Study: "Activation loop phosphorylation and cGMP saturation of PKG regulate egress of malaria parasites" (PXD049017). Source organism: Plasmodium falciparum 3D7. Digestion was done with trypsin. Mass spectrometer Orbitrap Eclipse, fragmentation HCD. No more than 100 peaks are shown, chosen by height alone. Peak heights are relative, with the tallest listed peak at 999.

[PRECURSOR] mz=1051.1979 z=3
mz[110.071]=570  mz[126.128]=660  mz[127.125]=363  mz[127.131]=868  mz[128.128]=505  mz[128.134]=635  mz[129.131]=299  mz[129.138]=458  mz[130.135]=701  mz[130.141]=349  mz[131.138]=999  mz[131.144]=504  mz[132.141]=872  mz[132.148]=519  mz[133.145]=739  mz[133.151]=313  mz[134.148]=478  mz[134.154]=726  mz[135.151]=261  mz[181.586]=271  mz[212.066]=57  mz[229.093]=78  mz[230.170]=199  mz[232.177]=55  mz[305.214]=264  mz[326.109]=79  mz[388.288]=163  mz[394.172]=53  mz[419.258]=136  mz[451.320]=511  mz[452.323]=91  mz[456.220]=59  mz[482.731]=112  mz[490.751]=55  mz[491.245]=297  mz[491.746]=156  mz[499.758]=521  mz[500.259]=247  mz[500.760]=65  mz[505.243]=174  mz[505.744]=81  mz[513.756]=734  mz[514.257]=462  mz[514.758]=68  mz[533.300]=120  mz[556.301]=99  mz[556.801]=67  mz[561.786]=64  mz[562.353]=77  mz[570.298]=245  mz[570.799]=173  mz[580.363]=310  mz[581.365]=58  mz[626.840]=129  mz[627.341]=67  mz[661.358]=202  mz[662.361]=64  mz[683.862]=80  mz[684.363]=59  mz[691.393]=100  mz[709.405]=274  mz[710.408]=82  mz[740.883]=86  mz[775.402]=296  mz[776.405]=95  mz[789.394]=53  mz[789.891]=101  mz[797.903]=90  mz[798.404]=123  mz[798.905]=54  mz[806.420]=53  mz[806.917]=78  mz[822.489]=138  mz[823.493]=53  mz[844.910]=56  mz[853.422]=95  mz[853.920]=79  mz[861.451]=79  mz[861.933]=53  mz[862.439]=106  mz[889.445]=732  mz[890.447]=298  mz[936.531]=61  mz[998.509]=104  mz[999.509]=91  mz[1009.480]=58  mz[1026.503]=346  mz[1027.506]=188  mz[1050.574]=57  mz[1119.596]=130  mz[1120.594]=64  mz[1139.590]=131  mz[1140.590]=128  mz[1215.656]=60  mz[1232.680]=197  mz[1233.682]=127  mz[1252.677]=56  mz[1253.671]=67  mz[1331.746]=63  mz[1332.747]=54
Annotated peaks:
451.32	y(1) +K[TMTpro]
580.36	y(2) +E
709.41	y(3) +E
822.49	y(4) +L
936.53	y(5) +N
419.26	b(1) +[TMTpro]-N
533.30	b(2) +N
661.36	b(3) +Q
775.40	b(4) +N
889.45	b(5) +N
1026.50	b(6) +H
513.76	b(6)++
1139.59	b(7) +I
570.30	b(7)++
1252.68	b(8) +I
626.84	b(8)++
683.86	b(9)++ +N
740.88	b(10)++ +N
797.90	b(11)++ +N
861.93	b(12)++ +Q
562.35	y(2)-H2O
691.39	y(3)-H2O
1119.60	y(7)-H3PO4
1232.68	y(8)-H3PO4
1331.75	y(9)-H3PO4
1009.48	b(6)-NH3
505.24	b(6)-NH3++
561.79	b(7)-NH3++
789.39	b(11)-NH3++
853.42	b(12)-NH3++
861.45	a(5)
998.51	a(6)
229.09	internal NN
456.22	internal INNN
110.07	imm(H)
305.21	whole tag
126.13	tag reporter
127.13	tag reporter
127.13	tag reporter
128.13	tag reporter
128.13	tag reporter
129.13	tag reporter
129.14	tag reporter
130.14	tag reporter
130.14	tag reporter
131.14	tag reporter
131.14	tag reporter
132.14	tag reporter
132.15	tag reporter
133.15	tag reporter
133.15	tag reporter
134.15	tag reporter
134.15	tag reporter
135.15	tag reporter
452.32	y(1) iso1
505.74	b(6)-NH3++ iso1
514.26	b(6)++ iso1
514.76	b(6)++ iso2
570.80	b(7)++ iso1
581.37	y(2) iso1
627.34	b(8)++ iso1
662.36	b(3) iso1
684.36	b(9)++ iso1
710.41	y(3) iso1
776.41	b(4) iso1
789.89	b(11)-NH3++ iso1
798.40	b(11)++ iso1
798.91	b(11)++ iso2
823.49	y(4) iso1
853.92	b(12)-NH3++ iso1
862.44	b(12)++ iso1
890.45	b(5) iso1
999.51	a(6) iso1
1027.51	b(6) iso1
1120.59	y(7)-H3PO4 iso1
1140.59	b(7) iso1
1233.68	y(8)-H3PO4 iso1
1253.67	b(8) iso1
1332.75	y(9)-H3PO4 iso1
Shortlist:
1. [TMTpro]-NNQNNHIINNNQVLS[Phospho]NNLEEK[TMTpro] 0.99
Formula: C116[13C]14H214N37[15N]4O47P; Monoisotopic mass: 3150.5704 Da; Explained intensity: 88%; Backbone bonds with an ion: 17 of 20; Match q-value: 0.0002; Protein match: GYF domain-containing protein (PF3D7_0604500, C6KSP3); Location: 2558-2578; Measured neutral mass: 3150.572 Da; Residues the ladder does not order: V13-N16